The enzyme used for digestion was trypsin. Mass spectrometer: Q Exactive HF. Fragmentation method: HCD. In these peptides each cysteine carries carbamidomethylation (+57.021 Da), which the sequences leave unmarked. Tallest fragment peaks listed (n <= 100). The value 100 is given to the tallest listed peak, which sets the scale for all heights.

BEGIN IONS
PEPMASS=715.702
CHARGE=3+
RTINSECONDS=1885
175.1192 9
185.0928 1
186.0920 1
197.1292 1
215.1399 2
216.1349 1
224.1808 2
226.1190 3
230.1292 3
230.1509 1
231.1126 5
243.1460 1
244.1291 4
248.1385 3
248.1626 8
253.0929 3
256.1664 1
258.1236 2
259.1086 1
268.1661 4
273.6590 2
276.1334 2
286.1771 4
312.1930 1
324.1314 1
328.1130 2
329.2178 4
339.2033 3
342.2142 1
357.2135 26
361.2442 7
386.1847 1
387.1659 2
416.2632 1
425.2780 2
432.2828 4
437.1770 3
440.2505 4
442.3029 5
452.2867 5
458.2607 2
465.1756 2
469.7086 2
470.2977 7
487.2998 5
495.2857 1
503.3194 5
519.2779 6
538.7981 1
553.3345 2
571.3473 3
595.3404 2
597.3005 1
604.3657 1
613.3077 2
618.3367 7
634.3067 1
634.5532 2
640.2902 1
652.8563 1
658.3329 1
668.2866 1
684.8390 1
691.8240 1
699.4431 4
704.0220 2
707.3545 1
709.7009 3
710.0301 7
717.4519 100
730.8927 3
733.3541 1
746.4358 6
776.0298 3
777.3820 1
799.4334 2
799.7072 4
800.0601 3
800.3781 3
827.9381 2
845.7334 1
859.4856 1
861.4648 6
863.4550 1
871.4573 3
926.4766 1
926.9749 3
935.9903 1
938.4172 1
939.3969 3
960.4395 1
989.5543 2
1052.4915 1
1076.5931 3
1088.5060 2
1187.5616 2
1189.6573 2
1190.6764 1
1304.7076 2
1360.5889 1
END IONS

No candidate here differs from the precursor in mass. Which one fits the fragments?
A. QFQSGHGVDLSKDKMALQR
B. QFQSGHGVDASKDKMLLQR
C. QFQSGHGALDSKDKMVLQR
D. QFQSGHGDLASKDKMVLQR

The answer is A. The matched b and y ions number 19 for A, 11 for B, 7 for C and 7 for D.

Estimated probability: 99%
Fragment assignments: y1 at 175.1192 | y3 at 416.2632 | y4 at 487.2998 | y5 at 618.3367 | y6 at 746.4358 | y7 at 861.4648 | y8 at 989.5543 | y8++ at 495.2857 | y9 at 1076.5931 | y9++ at 538.7981 | y10 at 1189.6573 | y10++ at 595.3404 | y11 at 1304.7076 | y11++ at 652.8563 | y13++ at 730.8927 | y14++ at 799.4334 | y15++ at 827.9381 | y16++ at 871.4573 | b2 at 276.1334 | y17-H2O++ at 926.4766 | y17-NH3++ at 926.9749 | b2-H2O at 258.1236 | b2-NH3 at 259.1086 | b3-H2O at 386.1847 | b3-NH3 at 387.1659 | b6-NH3 at 668.2866 | b9-H2O at 938.4172 | b9-NH3 at 939.3969 | b9-H2O++ at 469.7086 | b10-NH3 at 1052.4915 | b12-NH3++ at 634.3067 | b13-NH3++ at 691.8240 | a2 at 248.1385 | p-H2O+++ at 709.7009 | p-NH3+++ at 710.0301 | internal-LSK at 329.2178